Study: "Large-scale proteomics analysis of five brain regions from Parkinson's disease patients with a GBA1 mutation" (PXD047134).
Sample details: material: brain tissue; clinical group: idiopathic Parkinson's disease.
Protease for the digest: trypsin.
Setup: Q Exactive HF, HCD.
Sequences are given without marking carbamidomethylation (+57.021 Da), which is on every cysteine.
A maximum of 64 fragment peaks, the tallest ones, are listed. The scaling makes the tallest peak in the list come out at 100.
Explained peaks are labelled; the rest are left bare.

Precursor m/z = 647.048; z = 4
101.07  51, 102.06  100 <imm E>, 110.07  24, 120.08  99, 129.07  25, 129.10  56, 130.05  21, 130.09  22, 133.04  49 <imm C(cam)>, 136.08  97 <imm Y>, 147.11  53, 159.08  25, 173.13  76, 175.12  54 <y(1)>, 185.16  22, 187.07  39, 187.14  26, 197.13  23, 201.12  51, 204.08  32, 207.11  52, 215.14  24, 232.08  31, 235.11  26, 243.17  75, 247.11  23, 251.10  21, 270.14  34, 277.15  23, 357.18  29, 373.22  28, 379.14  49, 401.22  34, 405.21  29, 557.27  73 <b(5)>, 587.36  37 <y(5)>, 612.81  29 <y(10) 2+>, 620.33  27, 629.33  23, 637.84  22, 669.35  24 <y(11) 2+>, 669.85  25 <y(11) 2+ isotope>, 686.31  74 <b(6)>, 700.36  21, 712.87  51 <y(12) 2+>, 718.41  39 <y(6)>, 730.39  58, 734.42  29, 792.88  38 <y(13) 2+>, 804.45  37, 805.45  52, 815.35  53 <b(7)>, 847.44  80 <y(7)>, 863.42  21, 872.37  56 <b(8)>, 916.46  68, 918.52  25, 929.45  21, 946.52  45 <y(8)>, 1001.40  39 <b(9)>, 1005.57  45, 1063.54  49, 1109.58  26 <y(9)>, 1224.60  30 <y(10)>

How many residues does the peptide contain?
22 amino acid residues.

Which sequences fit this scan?
LRGDDEEGECSIDYVEMAVNKR (0.99)
Likely also present: CAFWGNVEVGR (2+), giving b(2) 232.08, b(3) 379.14, y(7) 730.39, y(8) 916.46, y(9) 1063.54